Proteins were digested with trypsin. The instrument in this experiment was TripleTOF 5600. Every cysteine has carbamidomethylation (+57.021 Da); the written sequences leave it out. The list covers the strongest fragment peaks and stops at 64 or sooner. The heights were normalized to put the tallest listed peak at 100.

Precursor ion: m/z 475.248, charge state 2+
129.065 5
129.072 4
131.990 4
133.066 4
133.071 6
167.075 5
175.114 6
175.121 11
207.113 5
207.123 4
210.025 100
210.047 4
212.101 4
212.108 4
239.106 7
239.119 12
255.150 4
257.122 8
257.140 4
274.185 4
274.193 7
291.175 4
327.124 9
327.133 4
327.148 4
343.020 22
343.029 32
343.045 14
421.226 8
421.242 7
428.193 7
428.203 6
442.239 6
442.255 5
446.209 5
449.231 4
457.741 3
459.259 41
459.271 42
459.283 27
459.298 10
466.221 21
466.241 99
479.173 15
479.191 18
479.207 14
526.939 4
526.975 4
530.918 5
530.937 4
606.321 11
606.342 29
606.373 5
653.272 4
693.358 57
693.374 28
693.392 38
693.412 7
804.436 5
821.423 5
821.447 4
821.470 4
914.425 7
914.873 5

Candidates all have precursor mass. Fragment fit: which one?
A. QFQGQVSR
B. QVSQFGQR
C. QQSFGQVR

C.

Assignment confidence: 0.99
Fragment annotation: 175.121: y1, 274.185: y2, 459.271: y4, 606.342: y5, 693.374: y6, 821.423: y7, 257.122: b2, 442.239: y4-NH3, 239.119: b2-H2O, 327.133: b3-NH3, 466.241: parent-H2O^2+